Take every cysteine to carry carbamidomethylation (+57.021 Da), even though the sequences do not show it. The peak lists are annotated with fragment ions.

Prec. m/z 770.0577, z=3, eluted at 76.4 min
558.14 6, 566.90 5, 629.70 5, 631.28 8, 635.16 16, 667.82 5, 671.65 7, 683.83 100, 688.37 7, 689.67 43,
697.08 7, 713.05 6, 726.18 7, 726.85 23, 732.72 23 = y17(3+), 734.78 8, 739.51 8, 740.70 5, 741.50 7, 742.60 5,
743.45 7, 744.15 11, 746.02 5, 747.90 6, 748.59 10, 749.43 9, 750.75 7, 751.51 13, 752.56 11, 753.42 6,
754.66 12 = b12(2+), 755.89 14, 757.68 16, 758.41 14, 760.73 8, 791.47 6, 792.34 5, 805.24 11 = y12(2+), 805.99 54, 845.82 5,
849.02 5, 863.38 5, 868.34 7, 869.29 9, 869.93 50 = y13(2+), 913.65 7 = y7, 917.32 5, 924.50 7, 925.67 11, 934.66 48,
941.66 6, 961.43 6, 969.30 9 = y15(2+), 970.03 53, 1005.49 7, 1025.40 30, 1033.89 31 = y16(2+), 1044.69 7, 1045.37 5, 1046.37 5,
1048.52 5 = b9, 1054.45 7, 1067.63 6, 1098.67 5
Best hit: LEQAEKGYEEW[+31.9898]LLNEIRR
Estimated probability: 80%
Neutral mass: 2307.151 Da

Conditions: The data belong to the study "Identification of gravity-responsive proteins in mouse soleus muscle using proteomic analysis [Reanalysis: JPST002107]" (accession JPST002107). Taxonomy: Mus musculus. Sample details: strain: C57BL/6J; material: soleus muscle; treatment: hypergravity. The protease here was trypsin. These spectra were measured on LTQ Orbitrap Elite. The fragment scans are low resolution (about ±0.5 m/z).